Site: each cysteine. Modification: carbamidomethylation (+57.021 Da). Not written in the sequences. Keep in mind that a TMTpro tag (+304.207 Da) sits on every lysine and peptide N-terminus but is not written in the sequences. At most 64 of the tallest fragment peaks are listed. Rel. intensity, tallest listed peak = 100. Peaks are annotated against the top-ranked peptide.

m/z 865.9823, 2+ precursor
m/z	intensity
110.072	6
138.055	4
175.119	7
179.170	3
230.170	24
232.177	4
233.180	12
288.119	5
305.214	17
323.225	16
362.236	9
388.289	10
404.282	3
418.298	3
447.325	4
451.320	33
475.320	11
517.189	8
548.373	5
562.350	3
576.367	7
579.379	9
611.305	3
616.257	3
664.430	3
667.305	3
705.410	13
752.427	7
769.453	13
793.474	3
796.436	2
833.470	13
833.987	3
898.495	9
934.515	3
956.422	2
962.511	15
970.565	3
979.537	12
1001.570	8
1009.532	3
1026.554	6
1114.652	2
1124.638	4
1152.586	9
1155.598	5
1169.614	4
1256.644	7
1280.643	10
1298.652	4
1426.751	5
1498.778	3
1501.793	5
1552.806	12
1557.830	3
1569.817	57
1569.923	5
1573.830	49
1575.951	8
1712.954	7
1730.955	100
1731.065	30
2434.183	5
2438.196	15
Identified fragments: 451.320 (y1), 579.379 (y2), 769.453 (y3), 898.495 (y4), 1026.554 (y5), 1155.598 (y6), 1256.644 (y7), 362.236 (b1), 475.320 (b2), 576.367 (b3), 705.410 (b4), 833.470 (b5), 962.511 (b6), 1152.586 (b7), 1280.643 (b8), 562.350 (y2-NH3), 752.427 (y3-NH3), 1009.532 (y5-NH3), 447.325 (a2), 548.373 (a3), 934.515 (a6), 1730.955 (precursor), 305.214 (tag ion)
Peptide call: GLTEQEW(+3.99)QK, probability 0.90
Chemical formula: C64[13C]14H125N15[15N]4O24 | Theoretical neutral mass: 1729.9496 Da | Precursor error: +0.3 ppm | Intensity explained: 46% | Protein match: Myoglobin (MB, A0A9F2N9H4) | Taxon: Python bivittatus | Observed mass: 1729.950 Da | Order not fixed by the main ion series: none

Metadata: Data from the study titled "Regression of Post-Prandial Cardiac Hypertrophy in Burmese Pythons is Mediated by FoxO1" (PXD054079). Material from Python bivittatus was analysed. Digest: trypsin. Instrument of acquisition: Q Exactive HF-X. The software merged each recognised isotope cluster into one peak at charge 1.